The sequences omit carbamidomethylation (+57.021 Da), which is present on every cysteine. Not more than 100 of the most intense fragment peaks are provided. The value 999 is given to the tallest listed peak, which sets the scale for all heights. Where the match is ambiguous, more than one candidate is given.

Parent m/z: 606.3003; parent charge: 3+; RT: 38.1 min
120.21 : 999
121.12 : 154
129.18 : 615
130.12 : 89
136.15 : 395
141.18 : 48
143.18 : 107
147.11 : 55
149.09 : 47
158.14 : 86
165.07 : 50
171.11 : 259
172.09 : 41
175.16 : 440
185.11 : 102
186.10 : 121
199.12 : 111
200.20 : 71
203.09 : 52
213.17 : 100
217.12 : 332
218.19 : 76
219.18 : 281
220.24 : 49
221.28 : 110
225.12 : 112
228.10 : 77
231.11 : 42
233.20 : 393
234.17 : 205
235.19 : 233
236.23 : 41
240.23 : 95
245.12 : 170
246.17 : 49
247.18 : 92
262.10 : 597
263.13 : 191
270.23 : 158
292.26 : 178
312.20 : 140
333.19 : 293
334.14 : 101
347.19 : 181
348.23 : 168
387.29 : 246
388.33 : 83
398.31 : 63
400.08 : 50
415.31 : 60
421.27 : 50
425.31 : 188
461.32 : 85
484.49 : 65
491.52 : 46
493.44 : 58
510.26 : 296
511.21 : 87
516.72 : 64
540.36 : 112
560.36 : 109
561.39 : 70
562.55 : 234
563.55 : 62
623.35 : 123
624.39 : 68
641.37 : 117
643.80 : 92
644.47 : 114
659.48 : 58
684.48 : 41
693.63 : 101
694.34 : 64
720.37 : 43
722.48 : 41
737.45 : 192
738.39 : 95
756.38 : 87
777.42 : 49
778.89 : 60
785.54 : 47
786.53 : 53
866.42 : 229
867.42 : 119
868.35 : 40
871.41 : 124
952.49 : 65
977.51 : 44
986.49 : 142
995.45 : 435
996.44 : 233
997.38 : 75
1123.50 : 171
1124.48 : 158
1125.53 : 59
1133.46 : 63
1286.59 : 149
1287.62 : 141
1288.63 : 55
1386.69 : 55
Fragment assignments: imm F (120.21); imm Y (136.15); y1-NH3 (158.14); y1 (175.16); b2-NH3 (245.12); b2 (262.10); y5++ (312.20); b3 (333.19); y3 (347.19); b4-NH3 (415.31); y4 (510.26); y4 isotope (511.21); y9++ (562.55); y5 (623.35); y10++ (643.80); y11-H2O++ (684.48); y11++ (693.63); b6 (694.34); y6-NH3 (720.37); y6 (737.45); y6 isotope (738.39); y7 (866.42); y7 isotope (867.42); y8 (995.45); y8 isotope (996.44); y9 (1123.50); y10 (1286.59); y10 isotope (1287.62)
Assignment: FNAVVYKEENLYGDR
P(correct): 99%
PTMs: none
Formula: C82H121N21O26
Calculated mass: 1815.8792 Da
Share of listed intensity explained: 44%
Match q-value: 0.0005
From protein: Gliding motility protein GldO (BB050_00766, A0A1G5KDD9)
Protein positions: 281-295
Measured neutral mass: 1815.879 Da

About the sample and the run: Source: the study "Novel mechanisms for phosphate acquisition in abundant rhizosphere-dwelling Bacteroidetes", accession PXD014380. The material is from Flavobacterium sp. 316. Experimental condition: strain: DSM2064 (UW101); treatment: phosphate replete; dose: 1.4 mM KH2PO4; medium: Minimal A medium with glucose. Protease for the digest: trypsin. The instrument used was Orbitrap Fusion ETD. Low-resolution MS/MS; allow 0.5 m/z on fragment masses.